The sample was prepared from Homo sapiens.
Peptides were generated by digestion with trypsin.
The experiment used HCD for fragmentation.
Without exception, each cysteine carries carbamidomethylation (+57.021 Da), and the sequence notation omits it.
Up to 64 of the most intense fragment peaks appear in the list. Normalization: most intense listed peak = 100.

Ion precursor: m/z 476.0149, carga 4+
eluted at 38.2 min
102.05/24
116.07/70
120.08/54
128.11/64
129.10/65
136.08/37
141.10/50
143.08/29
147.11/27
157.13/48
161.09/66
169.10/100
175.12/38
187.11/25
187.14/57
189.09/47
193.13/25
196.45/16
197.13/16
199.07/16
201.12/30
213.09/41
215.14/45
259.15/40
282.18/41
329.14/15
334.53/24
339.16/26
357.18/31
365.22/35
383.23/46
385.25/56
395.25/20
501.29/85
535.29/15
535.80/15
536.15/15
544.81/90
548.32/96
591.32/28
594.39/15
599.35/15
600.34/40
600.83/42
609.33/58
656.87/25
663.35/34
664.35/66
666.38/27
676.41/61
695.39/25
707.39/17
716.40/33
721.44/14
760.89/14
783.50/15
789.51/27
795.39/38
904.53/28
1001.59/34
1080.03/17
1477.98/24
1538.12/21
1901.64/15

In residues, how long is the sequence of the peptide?
It contains 17 residues.

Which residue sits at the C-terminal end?
R = arginine.

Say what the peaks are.
102.05 immonium E
136.08 immonium Y
141.10 PA-CO internal
161.09 a2
169.10 PA internal
175.12 y1
187.14 IT-CO internal
189.09 b2
193.13 y3++
197.13 IT-H2O internal
213.09 PD internal
215.14 IT internal
282.18 PAI internal
334.53 y8+++
339.16 b4-H2O
357.18 b4
383.23 TPAI internal
385.25 y3
395.25 y6++
501.29 y8++
535.80 y9-H2O++
544.81 y9++
548.32 y4
600.34 y10-H2O++
600.83 y10-NH3++
609.33 y10++
656.87 y11-H2O++
666.38 b7-H2O
676.41 y5
707.39 y12-H2O++
716.40 y12++
789.51 y6
904.53 y7
1001.59 y8

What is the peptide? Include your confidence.
STPAITLESPDIKYPLR - 0.99